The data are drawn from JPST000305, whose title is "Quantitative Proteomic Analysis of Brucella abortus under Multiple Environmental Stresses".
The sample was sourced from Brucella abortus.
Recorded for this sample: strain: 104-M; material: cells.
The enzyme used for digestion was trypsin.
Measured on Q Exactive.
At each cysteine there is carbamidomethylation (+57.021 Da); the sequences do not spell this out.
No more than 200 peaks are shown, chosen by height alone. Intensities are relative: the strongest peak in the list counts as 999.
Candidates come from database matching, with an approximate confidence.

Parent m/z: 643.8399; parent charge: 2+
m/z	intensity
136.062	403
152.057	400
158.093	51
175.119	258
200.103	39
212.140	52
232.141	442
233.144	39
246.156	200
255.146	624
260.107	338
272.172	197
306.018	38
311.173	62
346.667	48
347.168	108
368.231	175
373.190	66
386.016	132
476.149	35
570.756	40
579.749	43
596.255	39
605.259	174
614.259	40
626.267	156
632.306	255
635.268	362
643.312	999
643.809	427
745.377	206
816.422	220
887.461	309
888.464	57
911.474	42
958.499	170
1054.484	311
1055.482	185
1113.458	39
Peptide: LSQAAALGDVDAR (confident, 99%)
PTMs: none
Calculated mass: 1285.6626 Da
Precursor error: +2.0 ppm
Organism: Brucella abortus
Termini: one end was not made by the enzyme
Assignments: {"158.093": "y1-NH3", "175.119": "y1", "246.156": "y2", "311.173": "b3-H2O", "632.306": "y6", "745.377": "y7", "816.422": "y8", "887.461": "y9", "888.464": "y9 iso1", "958.499": "y10"}